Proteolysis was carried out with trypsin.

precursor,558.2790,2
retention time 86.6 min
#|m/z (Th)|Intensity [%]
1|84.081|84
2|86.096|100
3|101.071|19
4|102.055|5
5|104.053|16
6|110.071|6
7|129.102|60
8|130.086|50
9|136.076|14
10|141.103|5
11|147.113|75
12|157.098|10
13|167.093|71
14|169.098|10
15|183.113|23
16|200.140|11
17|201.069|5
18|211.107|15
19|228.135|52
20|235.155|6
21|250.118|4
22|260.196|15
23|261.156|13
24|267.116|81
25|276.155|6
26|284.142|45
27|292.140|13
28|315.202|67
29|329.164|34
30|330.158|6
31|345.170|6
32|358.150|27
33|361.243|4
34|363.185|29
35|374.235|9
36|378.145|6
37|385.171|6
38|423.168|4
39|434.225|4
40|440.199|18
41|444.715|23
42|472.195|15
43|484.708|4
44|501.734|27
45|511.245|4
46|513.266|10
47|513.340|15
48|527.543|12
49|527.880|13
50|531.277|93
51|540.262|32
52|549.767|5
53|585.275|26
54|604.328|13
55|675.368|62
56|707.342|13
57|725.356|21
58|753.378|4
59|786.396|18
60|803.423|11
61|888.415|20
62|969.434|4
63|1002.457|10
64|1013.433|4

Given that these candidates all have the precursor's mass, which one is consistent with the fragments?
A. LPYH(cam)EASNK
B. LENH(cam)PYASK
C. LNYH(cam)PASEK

(C)
Matched b and y ions by option: 5 for A, 4 for B and 14 for C.

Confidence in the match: 0.90
Marked peaks:
86.10,immonium L/I
531.28,y5
84.08,immonium K-NH3
147.11,y1
129.10,y1-H2O
228.14,b2
130.09,y1-NH3
284.14,b4-H2O(2+)
363.19,y3
501.73,y8(2+)
358.15,internal YH(cam)
585.28,b4
444.72,y7(2+)
725.36,y6
888.42,y7
211.11,b2-NH3
472.20,internal NYH(cam)
136.08,immonium Y
707.34,y6-H2O
292.14,internal H(cam)P
200.14,a2
169.10,internal PA
513.27,y5-H2O
1002.46,y8
330.16,internal YH(cam)-CO
345.17,y3-H2O
276.16,y2
110.07,immonium H
385.17,internal PASE
102.06,immonium E
141.10,internal PA-CO
549.77,precursor-NH3(2+)
434.23,y4
969.43,b8
753.38,b6